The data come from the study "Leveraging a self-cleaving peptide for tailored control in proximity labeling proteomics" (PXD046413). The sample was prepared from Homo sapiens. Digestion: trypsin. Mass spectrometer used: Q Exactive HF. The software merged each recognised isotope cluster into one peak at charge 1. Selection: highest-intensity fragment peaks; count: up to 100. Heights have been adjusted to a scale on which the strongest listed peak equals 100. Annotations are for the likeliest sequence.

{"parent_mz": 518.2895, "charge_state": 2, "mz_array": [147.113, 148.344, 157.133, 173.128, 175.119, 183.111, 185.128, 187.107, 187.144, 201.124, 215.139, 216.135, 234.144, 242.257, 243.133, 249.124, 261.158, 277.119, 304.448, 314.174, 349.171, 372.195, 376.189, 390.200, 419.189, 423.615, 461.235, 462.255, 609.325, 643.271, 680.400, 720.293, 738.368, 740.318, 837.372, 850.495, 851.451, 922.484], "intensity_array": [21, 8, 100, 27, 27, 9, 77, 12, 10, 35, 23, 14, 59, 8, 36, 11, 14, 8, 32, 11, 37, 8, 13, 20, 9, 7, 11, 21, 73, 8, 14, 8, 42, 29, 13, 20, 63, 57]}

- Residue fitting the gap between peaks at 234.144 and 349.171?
  A residue mass of 115.027, that of aspartate (D), matches the observed gap of 115.027.

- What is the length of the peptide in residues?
  It contains 9 residues.

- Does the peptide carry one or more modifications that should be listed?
  Modifications to report: none.

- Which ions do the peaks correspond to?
  - y1, 147.11
- y2, 234.14
- y3, 349.17
- y4, 462.26
- y5, 609.33
- y6, 738.37
- y7, 851.45
- y8, 922.48
- b2, 185.13
- y2-H2O, 216.14
- a2, 157.13
- int LE-CO, 215.14
- int LE, 243.13
- int EF-CO, 249.12
- int FL, 261.16
- int EF, 277.12
- int FLD, 376.19
- int LEF, 390.20
- int ALEF, 461.24

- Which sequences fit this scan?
  IALEFLDSK (prob. 99%)

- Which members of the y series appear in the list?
  y1, y2, y3, y4, y5, y6, y7 and y8.

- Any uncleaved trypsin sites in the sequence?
  No.

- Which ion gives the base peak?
  At m/z 157.133 the ion is a2, which denotes the first 2 residues (IA), charge 1+, minus CO.